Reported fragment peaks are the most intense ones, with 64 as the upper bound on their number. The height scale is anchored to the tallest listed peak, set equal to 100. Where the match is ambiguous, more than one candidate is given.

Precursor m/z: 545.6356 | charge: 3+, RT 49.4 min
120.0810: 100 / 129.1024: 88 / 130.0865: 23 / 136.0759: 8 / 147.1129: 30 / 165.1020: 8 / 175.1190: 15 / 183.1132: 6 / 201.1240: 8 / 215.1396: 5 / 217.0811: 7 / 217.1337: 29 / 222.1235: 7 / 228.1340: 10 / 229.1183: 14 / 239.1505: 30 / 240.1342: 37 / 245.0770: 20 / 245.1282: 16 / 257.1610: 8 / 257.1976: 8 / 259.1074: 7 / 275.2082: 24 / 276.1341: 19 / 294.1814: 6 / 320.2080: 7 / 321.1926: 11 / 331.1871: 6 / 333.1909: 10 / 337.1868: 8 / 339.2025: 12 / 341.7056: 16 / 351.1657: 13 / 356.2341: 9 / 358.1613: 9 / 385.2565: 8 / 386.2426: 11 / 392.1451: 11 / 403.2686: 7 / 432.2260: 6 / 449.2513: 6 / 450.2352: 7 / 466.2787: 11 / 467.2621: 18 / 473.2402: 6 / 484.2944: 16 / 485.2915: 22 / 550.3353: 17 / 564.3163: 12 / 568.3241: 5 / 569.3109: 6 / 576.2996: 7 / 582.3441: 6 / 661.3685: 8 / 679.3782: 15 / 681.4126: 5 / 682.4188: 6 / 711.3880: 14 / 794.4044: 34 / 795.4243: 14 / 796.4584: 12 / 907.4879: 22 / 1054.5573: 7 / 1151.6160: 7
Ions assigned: {"y_1": 147.1129, "y_2": 275.2082, "y_3": 403.2686, "y_4": 550.3353, "y_5": 679.3782, "y_6": 794.4044, "y_7": 907.4879, "y_8": 1054.5573, "y_9": 1151.6160, "b_2": 257.1610, "y_1-H2O": 129.1024, "y_1-NH3": 130.0865, "y_2-H2O": 257.1976, "y_3-H2O": 385.2565, "y_3-NH3": 386.2426, "y_5-H2O": 661.3685, "y_5-H2O^2": 331.1871, "b_2-H2O": 239.1505, "b_2-NH3": 240.1342, "b_2-H2O^2": 120.0810, "b_3-NH3": 339.2025, "b_4-H2O": 466.2787, "b_4-NH3": 467.2621, "b_5-NH3": 564.3163, "b_6-NH3": 711.3880, "internal LD-CO": 201.1240, "internal DE-CO": 217.0811, "internal PF-CO": 217.1337, "internal VQ": 228.1340, "internal LD": 229.1183, "internal DE": 245.0770, "internal PF": 245.1282, "internal FQ": 276.1341, "internal LDE": 358.1613, "internal DEF": 392.1451, "internal PFLD": 473.2402}
Ranked matches:
- QKVQPFLDEFQKK - high, 99%
Molecular formula: C76H119N19O21
Mass error: +1.3 ppm
Measured neutral mass: 1633.885 Da
Order taken from the database: Q1-K2, V3-Q4

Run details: The digesting enzyme was trypsin. The measurements used Q Exactive as the mass spectrometer and HCD for fragmentation.